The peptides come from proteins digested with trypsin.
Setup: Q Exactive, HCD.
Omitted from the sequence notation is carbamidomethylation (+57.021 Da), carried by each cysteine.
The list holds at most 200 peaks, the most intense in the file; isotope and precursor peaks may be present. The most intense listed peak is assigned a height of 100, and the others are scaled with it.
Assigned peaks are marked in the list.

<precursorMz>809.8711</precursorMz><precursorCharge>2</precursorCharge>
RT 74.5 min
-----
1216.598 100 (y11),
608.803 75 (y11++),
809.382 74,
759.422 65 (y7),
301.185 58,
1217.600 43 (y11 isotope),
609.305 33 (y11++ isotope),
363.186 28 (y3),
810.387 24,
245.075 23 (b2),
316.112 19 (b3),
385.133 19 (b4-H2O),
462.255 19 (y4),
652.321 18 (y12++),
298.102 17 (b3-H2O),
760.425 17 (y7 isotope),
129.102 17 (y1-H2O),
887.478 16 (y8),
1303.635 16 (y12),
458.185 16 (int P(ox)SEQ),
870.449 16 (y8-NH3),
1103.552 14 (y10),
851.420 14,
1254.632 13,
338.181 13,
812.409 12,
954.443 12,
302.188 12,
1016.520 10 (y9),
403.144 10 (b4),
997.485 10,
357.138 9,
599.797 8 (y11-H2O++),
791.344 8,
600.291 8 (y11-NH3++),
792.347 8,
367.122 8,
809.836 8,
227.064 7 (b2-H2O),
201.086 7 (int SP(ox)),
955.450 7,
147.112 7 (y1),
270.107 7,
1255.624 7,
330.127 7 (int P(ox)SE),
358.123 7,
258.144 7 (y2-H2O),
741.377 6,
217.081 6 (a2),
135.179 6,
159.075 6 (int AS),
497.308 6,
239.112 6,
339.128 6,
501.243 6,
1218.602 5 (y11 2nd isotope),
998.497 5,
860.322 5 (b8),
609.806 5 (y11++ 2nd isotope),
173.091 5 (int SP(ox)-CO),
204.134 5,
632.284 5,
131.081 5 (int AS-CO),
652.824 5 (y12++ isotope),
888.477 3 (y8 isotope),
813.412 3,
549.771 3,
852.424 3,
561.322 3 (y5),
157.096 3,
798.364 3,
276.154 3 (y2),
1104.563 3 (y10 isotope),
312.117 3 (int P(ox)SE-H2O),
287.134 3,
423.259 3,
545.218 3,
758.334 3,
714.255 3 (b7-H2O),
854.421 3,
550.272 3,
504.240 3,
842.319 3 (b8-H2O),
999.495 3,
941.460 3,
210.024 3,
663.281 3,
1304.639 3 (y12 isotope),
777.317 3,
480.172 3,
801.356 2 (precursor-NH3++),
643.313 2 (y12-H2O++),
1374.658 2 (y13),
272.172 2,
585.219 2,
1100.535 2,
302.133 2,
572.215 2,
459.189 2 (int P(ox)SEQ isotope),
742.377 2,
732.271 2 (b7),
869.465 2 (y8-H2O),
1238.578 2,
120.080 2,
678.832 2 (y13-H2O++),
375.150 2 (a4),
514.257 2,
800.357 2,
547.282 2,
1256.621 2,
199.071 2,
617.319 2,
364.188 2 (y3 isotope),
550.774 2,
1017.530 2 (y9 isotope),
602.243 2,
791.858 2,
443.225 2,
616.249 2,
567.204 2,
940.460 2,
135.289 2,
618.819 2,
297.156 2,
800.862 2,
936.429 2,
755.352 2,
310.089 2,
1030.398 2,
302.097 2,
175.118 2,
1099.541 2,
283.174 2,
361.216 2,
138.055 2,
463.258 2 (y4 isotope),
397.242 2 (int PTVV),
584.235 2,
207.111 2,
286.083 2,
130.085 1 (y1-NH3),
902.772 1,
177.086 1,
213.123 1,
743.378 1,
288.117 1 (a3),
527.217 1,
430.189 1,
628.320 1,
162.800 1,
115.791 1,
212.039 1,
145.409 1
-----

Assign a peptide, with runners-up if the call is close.
EDASP(ox)SEQPTVVSEK
P(correct): 90%

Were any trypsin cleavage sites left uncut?
No, none.